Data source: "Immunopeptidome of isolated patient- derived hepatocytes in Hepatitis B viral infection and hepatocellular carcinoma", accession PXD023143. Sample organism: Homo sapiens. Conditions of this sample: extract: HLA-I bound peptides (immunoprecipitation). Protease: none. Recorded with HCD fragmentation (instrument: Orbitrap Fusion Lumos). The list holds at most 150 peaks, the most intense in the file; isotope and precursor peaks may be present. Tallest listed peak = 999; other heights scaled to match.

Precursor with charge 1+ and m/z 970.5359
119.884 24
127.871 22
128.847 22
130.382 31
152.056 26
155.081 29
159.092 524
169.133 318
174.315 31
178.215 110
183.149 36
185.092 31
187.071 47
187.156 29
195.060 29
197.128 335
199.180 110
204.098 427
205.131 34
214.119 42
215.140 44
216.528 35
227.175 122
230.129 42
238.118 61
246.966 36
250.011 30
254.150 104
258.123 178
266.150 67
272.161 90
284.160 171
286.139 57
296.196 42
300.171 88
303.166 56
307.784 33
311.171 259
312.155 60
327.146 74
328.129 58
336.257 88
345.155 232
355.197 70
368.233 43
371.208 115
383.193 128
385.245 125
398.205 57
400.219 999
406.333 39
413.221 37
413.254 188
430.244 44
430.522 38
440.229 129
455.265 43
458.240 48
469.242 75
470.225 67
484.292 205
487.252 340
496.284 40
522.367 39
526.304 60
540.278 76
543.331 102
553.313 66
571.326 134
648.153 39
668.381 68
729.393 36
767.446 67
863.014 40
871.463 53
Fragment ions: 400.219 (y4); 159.092 (imm W); 204.098 (y2); 487.252 (y5); 197.128 (int(PV)); 169.133 (int(PV-CO)); 311.171 (int(PVN)); 345.155 (int(WAS)); 484.292 (b4); 413.254 (b3); 258.123 (int(WA)); 284.160 (int(SPV)); 571.326 (b5); 383.193 (y4-NH3); 227.175 (b2); 371.208 (int(LWA)); 199.180 (a2); 543.331 (a5); 300.171 (int(LW)); 540.278 (y6-H2O); 469.242 (y5-H2O); 327.146 (int(WAS-H2O)); 355.197 (int(ASPV)); 668.381 (b6); 767.446 (b7); 266.150 (int(SPV-H2O)); 470.225 (y5-NH3); 553.313 (b5-H2O); 398.205 (int(SPVN)); 303.166 (y3); 458.240 (int(LWAS)); 214.119 (int(VN)); 230.129 (int(WA-CO)); 185.092 (int(SP))
Proposed peptide: LLWASPVNA 99%
PTMs: none
Molecular formula: C46H71N11O12
Monoisotopic mass: 969.5284 Da
Intensity explained: 74%
Cleavages seen: 6 of 8
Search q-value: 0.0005
Neutral mass: 969.529 Da
Order not shown by the fragments: N8-A9